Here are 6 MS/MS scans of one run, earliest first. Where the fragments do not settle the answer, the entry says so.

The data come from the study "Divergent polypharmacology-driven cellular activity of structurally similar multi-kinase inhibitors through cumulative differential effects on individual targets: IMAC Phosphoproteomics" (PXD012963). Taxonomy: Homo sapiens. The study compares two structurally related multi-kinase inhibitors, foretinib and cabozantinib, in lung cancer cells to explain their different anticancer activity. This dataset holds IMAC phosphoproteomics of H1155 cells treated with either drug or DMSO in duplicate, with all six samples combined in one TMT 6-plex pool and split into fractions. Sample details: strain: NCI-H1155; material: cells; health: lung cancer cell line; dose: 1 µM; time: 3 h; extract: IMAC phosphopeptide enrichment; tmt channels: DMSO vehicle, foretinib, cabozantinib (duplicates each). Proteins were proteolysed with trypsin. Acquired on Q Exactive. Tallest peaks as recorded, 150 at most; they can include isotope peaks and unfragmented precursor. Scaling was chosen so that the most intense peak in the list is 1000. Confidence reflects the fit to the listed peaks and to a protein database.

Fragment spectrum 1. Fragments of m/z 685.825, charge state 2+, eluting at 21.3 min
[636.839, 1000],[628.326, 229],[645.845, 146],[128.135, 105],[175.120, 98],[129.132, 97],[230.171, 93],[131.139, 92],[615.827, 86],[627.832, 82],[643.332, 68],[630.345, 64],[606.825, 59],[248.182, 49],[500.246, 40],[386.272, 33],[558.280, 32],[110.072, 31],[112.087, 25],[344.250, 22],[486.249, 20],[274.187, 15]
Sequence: [TMT6plex]-REDS[Phospho]YHVR
Conf.: 98%
Labelled peaks:
  110.07 imm H
  112.09 imm R-NH3
  128.14 reporter
  129.13 reporter
  131.14 reporter
  175.12 y1+
  230.17 intact tag
  274.19 y2+
  386.27 b1+
  500.25 b6-H3PO4++
  630.35 b3+
  636.84 prec-H3PO4++
  643.33 y5-H3PO4+

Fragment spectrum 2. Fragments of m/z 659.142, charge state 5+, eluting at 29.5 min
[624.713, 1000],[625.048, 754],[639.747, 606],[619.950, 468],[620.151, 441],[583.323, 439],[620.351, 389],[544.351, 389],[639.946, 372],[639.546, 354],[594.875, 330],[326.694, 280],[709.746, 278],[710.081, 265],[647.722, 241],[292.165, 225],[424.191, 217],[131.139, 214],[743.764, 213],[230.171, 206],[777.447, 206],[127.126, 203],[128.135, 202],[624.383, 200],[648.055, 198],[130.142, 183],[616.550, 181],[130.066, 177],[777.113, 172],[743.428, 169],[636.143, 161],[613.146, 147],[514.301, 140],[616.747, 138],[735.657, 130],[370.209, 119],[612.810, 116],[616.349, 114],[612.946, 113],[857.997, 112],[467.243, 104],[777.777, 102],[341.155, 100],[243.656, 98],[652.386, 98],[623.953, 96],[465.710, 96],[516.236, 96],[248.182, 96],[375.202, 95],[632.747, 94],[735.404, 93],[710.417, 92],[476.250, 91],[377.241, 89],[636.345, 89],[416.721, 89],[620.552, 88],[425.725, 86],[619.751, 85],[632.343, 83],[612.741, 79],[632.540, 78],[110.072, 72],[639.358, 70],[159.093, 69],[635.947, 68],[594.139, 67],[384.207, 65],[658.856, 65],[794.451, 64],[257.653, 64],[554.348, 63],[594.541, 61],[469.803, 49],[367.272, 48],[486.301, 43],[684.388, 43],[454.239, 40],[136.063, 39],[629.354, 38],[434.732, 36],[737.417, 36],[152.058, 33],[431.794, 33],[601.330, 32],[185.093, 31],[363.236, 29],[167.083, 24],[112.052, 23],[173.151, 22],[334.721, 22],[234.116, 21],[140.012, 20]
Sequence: [TMT6plex]-FHS[Phospho]PSTTWS[Phospho]PNK[TMT6plex]DTPQEK[TMT6plex]K[TMT6plex]
Conf.: 75%
Competing matches: [TMT6plex]-FHS[Phospho]PSTT[Phospho]WSPNK[TMT6plex]DTPQEK[TMT6plex]K[TMT6plex] (confidence 10%); another sequence or form (confidence 15%)
Too few site-determining ions to place the modification firmly.
Labelled peaks (top candidate):
  110.07 imm H
  127.13 reporter
  128.14 reporter
  130.14 reporter
  131.14 reporter
  159.09 imm W
  230.17 intact tag
  257.65 b2++
  292.17 b3-H3PO4++
  341.16 b3++
  363.24 y5+++
  367.27 y2++
  377.24 b1+
  384.21 b5-H3PO4++
  424.19 b5-H2O++
  431.79 y3++
  434.73 b6-H3PO4++
  486.30 a2+
  514.30 b2+
  544.35 y5++
  554.35 y8+++
  583.32 b3-H3PO4+
  594.88 y6++
  624.71 y10+++
  625.05 y10+++ M+1
  639.55 prec-H3PO4^5
  639.75 prec-H3PO4^5 M+1
  639.95 prec-H3PO4^5 M+2
  652.39 y7++
  684.39 int. PNK[TMT6plex]D

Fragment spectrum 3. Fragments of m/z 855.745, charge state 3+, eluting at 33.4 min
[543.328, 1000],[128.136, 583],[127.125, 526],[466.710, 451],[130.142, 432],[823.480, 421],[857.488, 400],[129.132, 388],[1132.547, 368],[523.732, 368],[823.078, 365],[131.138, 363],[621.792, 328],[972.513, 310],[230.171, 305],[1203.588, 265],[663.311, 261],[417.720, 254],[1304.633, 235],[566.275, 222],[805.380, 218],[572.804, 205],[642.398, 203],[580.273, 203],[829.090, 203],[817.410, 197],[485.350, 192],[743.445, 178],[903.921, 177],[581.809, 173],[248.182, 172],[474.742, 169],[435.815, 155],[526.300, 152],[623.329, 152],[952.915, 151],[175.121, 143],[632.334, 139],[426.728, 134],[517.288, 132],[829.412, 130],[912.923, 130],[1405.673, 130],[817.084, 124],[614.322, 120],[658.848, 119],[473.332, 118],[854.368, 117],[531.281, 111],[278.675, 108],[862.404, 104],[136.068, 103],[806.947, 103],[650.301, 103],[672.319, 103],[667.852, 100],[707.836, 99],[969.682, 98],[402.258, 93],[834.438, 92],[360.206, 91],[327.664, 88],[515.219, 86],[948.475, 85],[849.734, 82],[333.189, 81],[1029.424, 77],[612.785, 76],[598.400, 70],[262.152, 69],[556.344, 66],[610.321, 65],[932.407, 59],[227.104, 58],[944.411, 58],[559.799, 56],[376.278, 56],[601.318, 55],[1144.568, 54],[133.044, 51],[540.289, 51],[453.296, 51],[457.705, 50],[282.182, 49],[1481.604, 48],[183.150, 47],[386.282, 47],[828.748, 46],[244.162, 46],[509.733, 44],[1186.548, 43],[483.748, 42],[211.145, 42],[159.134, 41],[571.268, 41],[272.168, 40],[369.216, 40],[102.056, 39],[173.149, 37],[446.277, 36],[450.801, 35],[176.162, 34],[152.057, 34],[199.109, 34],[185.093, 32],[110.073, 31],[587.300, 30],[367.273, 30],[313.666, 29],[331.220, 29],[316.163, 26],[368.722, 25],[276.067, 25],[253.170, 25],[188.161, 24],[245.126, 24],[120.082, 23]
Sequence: [+229.1629]-TRS[+79.9663]YDNLTTAC[+58.0055]DNTVPLASR
Conf.: 65%
Competing matches: [+229.1629]-T[+79.9663]RSYDNLTTAC[+58.0055]DNTVPLASR (confidence 20%)
Too few site-determining ions to place the modification firmly.
Labelled peaks (top candidate):
  127.13 reporter
  128.14 reporter
  129.13 reporter
  130.14 reporter
  131.14 reporter
  175.12 y1+
  183.15 int. PL-CO
  211.15 int. PL
  230.17 intact tag
  244.16 b2++
  245.13 y2-NH3+
  262.15 y2+
  272.17 y5++
  278.68 b3-H3PO4++
  282.18 int. PLA
  316.16 y3-NH3+
  327.66 b3++
  331.22 b1+
  333.19 y3+
  360.21 b4-H3PO4++
  369.22 int. PLAS
  417.72 b5-H3PO4++
  446.28 y4+
  457.71 b5-H2O++
  466.71 b5++
  474.74 b6-H3PO4++
  515.22 b6-NH3++
  523.73 b6++
  526.30 y5-NH3+
  531.28 b7-H3PO4++
  543.33 y5+
  556.34 b3-H3PO4+
  571.27 b7-H2O++
  580.27 b7++
  581.81 b8-H3PO4++
  621.79 b8-H2O++
  632.33 b9-H3PO4++
  642.40 y6+
  667.85 b10-H3PO4++
  672.32 b9-H2O++
  707.84 b10-H2O++
  743.45 y7+
  823.08 prec-H3PO4+++
  834.44 b5-H3PO4+
  849.73 prec-H2O+++
  857.49 y8+
  932.41 b5+
  948.48 b6-H3PO4+
  972.51 y9+
  1029.42 b6-NH3+
  1186.55 y11-H2O+

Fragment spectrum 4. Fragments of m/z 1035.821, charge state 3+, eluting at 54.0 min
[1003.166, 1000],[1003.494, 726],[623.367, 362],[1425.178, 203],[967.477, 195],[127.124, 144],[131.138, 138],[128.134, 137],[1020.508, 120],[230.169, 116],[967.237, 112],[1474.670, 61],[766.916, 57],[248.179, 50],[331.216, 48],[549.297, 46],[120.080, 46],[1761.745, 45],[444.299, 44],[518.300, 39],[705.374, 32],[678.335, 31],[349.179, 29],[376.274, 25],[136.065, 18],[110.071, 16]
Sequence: [+229.1629]-TIC[+58.0055]TFDSSGFESMS[+79.9663]PIK[+229.1629]ETVSSR
Conf.: 70%
Competing matches: [+229.1629]-TIC[+58.0055]TFDSSGFES[+79.9663]MSPIK[+229.1629]ETVSSR (confidence 10%); another sequence or form (confidence 20%)
Too few site-determining ions to place the modification firmly.
Labelled peaks (top candidate):
  120.08 imm F
  127.12 reporter
  128.13 reporter
  131.14 reporter
  230.17 intact tag
  331.22 b1+
  349.18 y3+
  444.30 b2+
  518.30 y7++
  549.30 y5+
  623.37 y9++
  678.34 y6+
  766.92 y12-H3PO4++
  1003.17 prec-H3PO4+++
  1003.49 prec-H3PO4+++ M+1
  1020.51 y17-H3PO4++

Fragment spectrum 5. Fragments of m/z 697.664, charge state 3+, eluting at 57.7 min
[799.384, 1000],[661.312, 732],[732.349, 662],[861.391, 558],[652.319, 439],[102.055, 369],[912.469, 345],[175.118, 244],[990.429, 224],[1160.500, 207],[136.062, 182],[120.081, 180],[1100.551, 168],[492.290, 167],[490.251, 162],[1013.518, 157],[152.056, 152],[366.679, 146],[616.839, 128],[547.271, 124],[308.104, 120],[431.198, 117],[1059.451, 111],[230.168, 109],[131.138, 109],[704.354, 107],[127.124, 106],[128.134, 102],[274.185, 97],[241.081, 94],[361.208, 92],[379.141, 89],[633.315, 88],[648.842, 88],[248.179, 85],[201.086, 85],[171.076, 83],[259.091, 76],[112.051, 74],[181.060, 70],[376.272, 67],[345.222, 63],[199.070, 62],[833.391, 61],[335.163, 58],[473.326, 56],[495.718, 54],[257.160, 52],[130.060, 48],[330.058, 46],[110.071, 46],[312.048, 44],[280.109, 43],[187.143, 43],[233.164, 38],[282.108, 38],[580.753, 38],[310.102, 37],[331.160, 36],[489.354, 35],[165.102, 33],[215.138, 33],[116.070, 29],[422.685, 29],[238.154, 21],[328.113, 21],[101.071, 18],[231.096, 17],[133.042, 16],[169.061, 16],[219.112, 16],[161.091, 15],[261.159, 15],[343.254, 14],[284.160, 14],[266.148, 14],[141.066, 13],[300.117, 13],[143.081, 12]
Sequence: [+229.1629]-MEGNAEESTLFC[+58.0055]FAVR
Conf.: 90%
Labelled peaks:
  102.06 imm E
  120.08 imm F
  127.12 reporter
  128.13 reporter
  131.14 reporter
  175.12 y1+
  230.17 intact tag
  257.16 y2-NH3+
  274.19 y2+
  345.22 y3+
  361.21 b1+
  490.25 b2+
  492.29 y4+
  547.27 b3+
  633.32 a4+
  661.31 b4+
  704.35 a5+
  732.35 b5+
  833.39 a6+
  861.39 b6+
  990.43 b7+
  1059.45 b8-H2O+
  1160.50 b9-H2O+

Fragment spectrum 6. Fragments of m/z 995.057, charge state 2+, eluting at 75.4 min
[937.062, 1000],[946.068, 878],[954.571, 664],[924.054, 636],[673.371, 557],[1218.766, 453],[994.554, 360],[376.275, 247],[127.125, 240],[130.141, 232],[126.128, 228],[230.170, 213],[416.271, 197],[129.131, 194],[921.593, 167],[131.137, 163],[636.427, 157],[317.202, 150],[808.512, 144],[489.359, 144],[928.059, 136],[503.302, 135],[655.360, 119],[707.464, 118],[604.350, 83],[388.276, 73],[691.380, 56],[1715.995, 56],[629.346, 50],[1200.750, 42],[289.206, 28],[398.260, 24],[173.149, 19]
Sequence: [TMT6plex]-SVSTS[Phospho]PSILTAFLK[TMT6plex]
Conf.: 90%
Competing matches: [TMT6plex]-SVSTSPS[Phospho]ILTAFLK[TMT6plex] (confidence 10%)
Too few site-determining ions to place the modification firmly.
Labelled peaks (top candidate):
  126.13 reporter
  127.13 reporter
  129.13 reporter
  130.14 reporter
  131.14 reporter
  230.17 intact tag
  289.21 a1+
  317.20 b1+
  376.28 y1+
  388.28 a2+
  398.26 b2-H2O+
  416.27 b2+
  489.36 y2+
  503.30 b3+
  604.35 b4+
  636.43 y3+
  673.37 b5-H3PO4+
  707.46 y4+
  808.51 y5+
  921.59 y6+
  946.07 prec-H3PO4++
  1200.75 y9-H2O+
  1218.77 y9+